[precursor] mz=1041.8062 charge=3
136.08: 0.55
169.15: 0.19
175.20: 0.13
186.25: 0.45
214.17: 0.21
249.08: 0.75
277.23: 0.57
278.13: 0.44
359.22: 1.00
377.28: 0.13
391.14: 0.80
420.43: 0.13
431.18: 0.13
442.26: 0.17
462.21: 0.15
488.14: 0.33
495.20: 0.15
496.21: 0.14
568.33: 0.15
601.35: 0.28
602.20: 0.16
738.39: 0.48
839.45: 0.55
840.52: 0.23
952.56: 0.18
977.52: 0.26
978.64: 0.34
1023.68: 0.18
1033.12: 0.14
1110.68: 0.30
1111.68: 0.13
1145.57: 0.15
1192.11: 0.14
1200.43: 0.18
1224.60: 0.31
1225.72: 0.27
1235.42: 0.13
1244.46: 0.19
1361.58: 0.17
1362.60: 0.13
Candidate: LYNVFSGQEEASYNC(+57.02)HNSAITHLEPSR - almost certain
Formula: C134H199N39O46S | Error: -5.9 ppm | Explained intensity: 73% | Backbone bonds with an ion: 16 of 26 | Protein's organism: Homo sapiens | Neutral mass: 3122.397 Da | Residues whose order the peaks leave open: L1-Y2, V4-F5, G7-E10, A11-C15, P25-S26
Marked peaks:
175.20 y1
359.22 y3
488.14 y4
601.35 y5
738.39 y6
839.45 y7
420.43 y7^2
952.56 y8
1023.68 y9
1110.68 y10
1224.60 y11
1361.58 y12
978.64 y17^2
1200.43 y21^2
1244.46 y22^2
277.23 b2
391.14 b3
249.08 a2
462.21 a4
136.08 imm Y
840.52 y7 M+1
1111.68 y10 M+1
1225.72 y11 M+1
1362.60 y12 M+1

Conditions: The origin of the sample is Homo sapiens. The sample: run type: fraction series; strain: HCCLM3; material: cultured cells; health: hepatocellular carcinoma; medium: DMEM with 10% fetal bovine serum; extract: whole-cell lysate tryptic peptides, high-pH reversed-phase fractionated; fraction: 5. The protease used was trypsin. Data were collected with HCD fragmentation on Q Exactive HF. The fragment scans are low resolution (about ±0.5 m/z).